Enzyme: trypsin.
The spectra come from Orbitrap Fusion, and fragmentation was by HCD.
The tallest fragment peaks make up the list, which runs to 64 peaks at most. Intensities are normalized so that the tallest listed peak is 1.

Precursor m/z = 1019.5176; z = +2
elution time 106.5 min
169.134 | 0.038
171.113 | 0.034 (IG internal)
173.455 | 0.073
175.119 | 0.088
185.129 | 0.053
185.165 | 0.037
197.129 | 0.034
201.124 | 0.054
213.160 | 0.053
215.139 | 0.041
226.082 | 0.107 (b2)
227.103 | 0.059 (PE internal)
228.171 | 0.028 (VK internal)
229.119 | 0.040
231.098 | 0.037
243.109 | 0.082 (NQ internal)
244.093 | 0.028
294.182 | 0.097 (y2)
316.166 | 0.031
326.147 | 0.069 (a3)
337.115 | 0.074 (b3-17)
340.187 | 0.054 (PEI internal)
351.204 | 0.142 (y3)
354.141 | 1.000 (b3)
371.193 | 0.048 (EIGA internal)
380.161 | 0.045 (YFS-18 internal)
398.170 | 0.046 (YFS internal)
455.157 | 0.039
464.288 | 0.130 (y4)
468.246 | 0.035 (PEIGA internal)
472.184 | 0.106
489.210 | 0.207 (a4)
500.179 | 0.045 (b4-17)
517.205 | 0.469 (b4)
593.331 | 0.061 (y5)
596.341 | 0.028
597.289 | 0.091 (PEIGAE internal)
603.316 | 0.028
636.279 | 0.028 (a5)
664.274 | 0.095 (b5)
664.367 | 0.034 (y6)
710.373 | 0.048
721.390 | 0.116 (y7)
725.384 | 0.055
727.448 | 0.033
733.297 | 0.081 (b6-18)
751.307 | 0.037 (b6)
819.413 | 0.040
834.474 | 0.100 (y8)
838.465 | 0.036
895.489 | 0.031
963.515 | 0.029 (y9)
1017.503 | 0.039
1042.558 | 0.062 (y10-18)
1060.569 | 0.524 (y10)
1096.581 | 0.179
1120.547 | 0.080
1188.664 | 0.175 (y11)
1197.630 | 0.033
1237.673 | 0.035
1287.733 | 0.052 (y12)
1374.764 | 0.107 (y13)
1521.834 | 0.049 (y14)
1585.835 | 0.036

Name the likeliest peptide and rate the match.
[Gln->pyro-Glu]-QNQYFSVKPEIGAELGFK, probability 0.99

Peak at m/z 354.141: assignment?
The ion b3 accounts for m/z 354.141: the first 3 residues (QNQ), charge 1+.

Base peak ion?
For m/z 354.141, the assignment is b3: the first 3 residues (QNQ), charge 1+.

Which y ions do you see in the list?
y2, y3, y4, y5, y6, y7, y8, y9, y10, y11, y12, y13 and y14.